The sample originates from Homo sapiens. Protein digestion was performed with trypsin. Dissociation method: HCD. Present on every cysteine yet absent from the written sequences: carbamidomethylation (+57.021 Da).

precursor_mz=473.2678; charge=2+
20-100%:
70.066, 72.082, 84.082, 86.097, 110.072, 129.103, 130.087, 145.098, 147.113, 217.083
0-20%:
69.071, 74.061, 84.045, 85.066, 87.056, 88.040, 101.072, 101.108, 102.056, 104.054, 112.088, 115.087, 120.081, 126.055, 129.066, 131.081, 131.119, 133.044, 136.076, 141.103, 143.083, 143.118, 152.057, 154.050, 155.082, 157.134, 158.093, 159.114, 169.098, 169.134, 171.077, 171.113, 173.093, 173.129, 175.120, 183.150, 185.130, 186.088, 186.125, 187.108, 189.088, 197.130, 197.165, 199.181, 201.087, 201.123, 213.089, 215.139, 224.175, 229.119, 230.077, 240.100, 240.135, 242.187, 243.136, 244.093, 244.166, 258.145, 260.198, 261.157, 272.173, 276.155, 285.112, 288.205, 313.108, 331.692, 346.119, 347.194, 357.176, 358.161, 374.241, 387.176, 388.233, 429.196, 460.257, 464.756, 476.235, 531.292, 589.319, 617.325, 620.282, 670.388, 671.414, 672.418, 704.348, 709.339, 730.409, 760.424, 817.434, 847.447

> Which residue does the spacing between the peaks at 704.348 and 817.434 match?
The gap equals 113.086 and corresponds to leucine or isoleucine (L/I), which has a residue mass of 113.084.

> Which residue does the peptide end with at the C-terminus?
That is lysine (K).

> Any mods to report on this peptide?
No reportable modification.

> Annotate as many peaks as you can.
  147.11 y1
  276.16 y2
  347.19 y3
  476.24 y4
  589.32 y5
  704.35 y6
  817.43 y7
  242.19 b2
  670.39 b6
  129.10 y1-H2O
  130.09 y1-NH3
  258.15 y2-H2O
  224.18 b2-H2O
  101.11 a1
  464.76 prec-NH3(2+)
  358.16 internal DLE
  429.20 internal DLEA
  84.05 imm. E-H2O
  84.08 imm. K-NH3
  86.10 imm. L/I
  88.04 imm. D
  102.06 imm. E

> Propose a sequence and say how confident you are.
- KIDLEAEK (0.99)

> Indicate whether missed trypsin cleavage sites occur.
Number missed: 1, directly after K1.

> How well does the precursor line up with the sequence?
Referenced to the computed m/z of 473.2662, the error is +3.4 ppm.

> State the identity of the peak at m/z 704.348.
For m/z 704.348, the assignment is y6: the last 6 residues (DLEAEK), charge 1+.

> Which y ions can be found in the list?
y1, y2, y3, y4, y5, y6 and y7.